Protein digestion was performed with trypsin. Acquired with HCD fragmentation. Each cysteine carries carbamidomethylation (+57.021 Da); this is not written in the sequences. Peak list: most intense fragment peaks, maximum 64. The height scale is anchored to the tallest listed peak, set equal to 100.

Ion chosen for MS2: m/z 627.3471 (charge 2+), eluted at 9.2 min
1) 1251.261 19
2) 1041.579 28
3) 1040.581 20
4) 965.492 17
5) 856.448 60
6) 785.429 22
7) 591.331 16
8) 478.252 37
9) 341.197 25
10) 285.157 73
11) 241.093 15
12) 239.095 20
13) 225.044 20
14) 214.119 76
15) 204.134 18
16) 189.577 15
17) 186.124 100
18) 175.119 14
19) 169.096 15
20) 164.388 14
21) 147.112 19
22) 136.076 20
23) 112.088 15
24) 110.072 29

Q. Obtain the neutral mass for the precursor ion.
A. The expression (m/z − 1.00728) × 2 evaluates to 1252.680 Da.

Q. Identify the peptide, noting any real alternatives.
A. NVAIAGHLHHGK 0.99

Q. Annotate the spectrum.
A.
110.072 Imm-H
147.112 y1
186.124 a2
204.134 y2
214.119 b2
285.157 b3
341.197 y3
478.252 y4
591.331 y5
785.429 y7
856.448 y8
1040.581 y10

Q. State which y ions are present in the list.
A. y1, y2, y3, y4, y5, y7, y8 and y10.

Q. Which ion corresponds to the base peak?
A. m/z 186.124 is identified as a2, representing the first 2 residues (NV), charge 1+, minus CO.

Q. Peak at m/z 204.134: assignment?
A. Identity of m/z 204.134: y2 - the last 2 residues (GK), charge 1+.

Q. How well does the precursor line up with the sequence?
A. With a calculated m/z of 627.3467, the error comes to +0.6 ppm.